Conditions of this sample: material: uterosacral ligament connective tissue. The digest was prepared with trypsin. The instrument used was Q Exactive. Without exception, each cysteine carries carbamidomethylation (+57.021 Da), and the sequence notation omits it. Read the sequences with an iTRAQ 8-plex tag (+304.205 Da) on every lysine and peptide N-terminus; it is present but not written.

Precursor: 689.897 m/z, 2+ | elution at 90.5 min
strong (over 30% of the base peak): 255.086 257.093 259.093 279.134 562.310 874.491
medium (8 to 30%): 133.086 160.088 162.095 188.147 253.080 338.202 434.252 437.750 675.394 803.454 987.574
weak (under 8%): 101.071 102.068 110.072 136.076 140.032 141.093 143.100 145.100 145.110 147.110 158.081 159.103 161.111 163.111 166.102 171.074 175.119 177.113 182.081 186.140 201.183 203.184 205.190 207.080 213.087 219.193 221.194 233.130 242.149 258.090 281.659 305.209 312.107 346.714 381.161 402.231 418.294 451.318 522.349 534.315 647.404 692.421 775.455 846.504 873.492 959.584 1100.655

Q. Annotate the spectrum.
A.
- y(1), 182.081
- y(2), 279.134
- b(1), 434.252
- b(2), 562.310
- b(3), 675.394
- b(4), 803.454
- b(5), 874.491
- b(6), 987.574
- b(7), 1100.655
- a(2), 534.315
- a(3), 647.404
- a(4), 775.455
- a(6), 959.584
- int(QL), 242.149
- imm. Q, 101.071
- imm. Y, 136.076

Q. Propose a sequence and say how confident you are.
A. EQLQALIPY
How sure: 99%
Other possibilities: n/a

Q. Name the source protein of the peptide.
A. Atlastin-3 (ATL3, Q6DD88), residues 291 to 299.

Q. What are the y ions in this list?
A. y1 and y2.

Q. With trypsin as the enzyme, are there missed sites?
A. No site was missed.

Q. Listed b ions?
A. b1, b2, b3, b4, b5, b6 and b7.